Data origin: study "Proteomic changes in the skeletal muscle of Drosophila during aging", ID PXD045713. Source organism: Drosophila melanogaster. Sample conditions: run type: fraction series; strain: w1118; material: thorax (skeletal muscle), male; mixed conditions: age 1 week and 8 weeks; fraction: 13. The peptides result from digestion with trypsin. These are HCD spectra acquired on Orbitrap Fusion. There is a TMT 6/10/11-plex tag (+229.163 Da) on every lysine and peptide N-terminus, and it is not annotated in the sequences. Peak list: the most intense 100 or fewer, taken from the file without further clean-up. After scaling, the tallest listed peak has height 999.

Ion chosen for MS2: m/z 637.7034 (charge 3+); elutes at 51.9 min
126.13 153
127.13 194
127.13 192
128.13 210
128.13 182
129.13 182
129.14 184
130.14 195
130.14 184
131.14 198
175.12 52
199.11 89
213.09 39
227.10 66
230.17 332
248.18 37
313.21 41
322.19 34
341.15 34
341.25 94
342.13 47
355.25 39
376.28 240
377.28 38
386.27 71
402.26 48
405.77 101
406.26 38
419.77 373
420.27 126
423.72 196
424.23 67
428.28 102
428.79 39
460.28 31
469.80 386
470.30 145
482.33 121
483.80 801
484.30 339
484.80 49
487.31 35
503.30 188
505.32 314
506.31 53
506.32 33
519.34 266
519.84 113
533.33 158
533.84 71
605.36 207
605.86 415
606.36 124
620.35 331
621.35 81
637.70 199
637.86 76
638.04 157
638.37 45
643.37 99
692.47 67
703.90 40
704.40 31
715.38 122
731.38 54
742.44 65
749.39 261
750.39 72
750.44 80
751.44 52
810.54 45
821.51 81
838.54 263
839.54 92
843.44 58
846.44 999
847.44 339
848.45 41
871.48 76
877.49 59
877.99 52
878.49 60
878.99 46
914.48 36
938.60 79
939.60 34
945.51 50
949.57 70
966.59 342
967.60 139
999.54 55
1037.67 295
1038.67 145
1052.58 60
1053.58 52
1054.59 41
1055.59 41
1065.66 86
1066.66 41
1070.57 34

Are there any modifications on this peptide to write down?
Modifications to report: none.

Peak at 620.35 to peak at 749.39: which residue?
A difference of 129.04 is observed; it matches glutamate (E), residue mass 129.04.

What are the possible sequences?
1. RIPLEQVPEDEK - very strong, 99%

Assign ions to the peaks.
846.44 y5 | 483.80 b6^2 | 419.77 b5^2 | 966.59 b6 | 847.44 y5 iso1 | 484.30 b6^2 iso1 | 230.17 intact tag | 620.35 y3 | 505.32 y2 | 1037.67 a7 | 838.54 b5 | 749.39 y4 | 376.28 y1 | 128.13 reporter | 637.70 prec^3 | 131.14 reporter | 423.72 y5^2 | 130.14 reporter | 127.13 reporter | 127.13 reporter | 130.14 reporter | 129.14 reporter | 128.13 reporter | 129.13 reporter | 533.33 b7^2 | 638.04 prec^3 iso1 | 126.13 reporter | 1038.67 a7 iso1 | 967.60 b6 iso1 | 420.27 b5^2 iso1 | 482.33 b2-NH3 | 839.54 b5 iso1 | 199.11 internal-PE-CO | 1065.66 b7 | 621.35 y3 iso1 | 821.51 b5-NH3 | 938.60 a6 | 750.39 y4 iso1 | 386.27 b1 | 533.84 b7^2 iso1 | 949.57 b6-NH3 | 424.23 y5^2 iso1 | 692.47 b4-NH3 | 227.10 internal-PE | 731.38 y4-H2O | 945.51 y6 | 484.80 b6^2 iso2 | 342.13 internal-PED | 638.37 prec^3 iso2 | 810.54 a5 | 1066.66 b7 iso1 | 848.45 y5 iso2 | 703.90 b10^2 | 355.25 b4^2 | 377.28 y1 iso1 | 487.31 y2-H2O | 939.60 a6 iso1 | 506.32 y2 iso1 | 704.40 b10^2 iso1

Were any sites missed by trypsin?
1 (after R1).

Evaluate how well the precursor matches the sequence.
That is an error of +0.3 ppm, since the calculated m/z is 637.7032.

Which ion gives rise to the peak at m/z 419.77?
Identity of m/z 419.77: b5^2 - the first 5 residues (RIPLE), charge 2+.